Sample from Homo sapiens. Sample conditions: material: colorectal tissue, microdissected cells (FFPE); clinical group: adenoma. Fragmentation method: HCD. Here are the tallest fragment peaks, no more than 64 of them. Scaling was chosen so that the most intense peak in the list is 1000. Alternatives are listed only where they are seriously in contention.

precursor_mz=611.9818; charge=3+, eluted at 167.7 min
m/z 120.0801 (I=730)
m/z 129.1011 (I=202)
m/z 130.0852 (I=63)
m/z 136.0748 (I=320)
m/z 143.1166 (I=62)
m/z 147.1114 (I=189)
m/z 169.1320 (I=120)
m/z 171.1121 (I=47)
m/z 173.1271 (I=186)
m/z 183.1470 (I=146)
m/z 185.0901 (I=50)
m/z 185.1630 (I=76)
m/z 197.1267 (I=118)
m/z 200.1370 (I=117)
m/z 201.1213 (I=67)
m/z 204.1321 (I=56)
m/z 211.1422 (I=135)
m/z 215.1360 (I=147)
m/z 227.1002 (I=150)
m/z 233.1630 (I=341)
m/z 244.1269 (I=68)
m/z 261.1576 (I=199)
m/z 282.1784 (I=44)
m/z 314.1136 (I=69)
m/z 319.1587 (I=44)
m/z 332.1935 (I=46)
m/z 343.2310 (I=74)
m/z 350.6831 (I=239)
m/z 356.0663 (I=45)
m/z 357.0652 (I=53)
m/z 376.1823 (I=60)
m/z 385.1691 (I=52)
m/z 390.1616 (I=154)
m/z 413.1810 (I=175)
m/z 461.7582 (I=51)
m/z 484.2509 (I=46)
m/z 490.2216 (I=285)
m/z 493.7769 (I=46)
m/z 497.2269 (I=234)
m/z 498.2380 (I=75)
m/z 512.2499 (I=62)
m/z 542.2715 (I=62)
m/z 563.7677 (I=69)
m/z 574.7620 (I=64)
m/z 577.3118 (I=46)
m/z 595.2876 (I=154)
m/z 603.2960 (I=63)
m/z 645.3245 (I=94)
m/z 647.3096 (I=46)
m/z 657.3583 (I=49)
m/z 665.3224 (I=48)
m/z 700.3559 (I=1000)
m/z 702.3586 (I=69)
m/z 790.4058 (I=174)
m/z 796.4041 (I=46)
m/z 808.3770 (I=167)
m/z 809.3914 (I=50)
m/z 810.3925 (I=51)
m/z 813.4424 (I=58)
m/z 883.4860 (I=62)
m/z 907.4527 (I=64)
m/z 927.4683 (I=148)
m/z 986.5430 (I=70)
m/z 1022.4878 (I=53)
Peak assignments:
120.0801,immonium F
129.1011,y1-H2O
130.0852,y1-NH3
136.0748,immonium Y
147.1114,y1
183.1470,internal-LP-CO
185.0901,internal-SP
204.1321,y2
211.1422,internal-LP
227.1002,internal-PE
233.1630,a2
261.1576,b2
319.1587,y3
332.1935,b3
350.6831,y7++
376.1823,y4
385.1691,internal-ASPE
390.1616,internal-PEY
490.2216,y5
603.2960,y6
645.3245,b6
700.3559,y7
796.4041,y8-NH3
808.3770,b7
813.4424,y8
907.4527,b8
927.4683,y9
Peptide call: FLASPEYVNLPINGN[+0.9840]GK
Posterior probability: 0.98
Other possibilities: none close
Modified residues: deamidation on N15
Chemical formula: C84H128N20O26
Monoisotopic mass: 1832.9309 Da
Mass error: -4.0 ppm
Matched intensity: 63%
Bond coverage: 13 of 16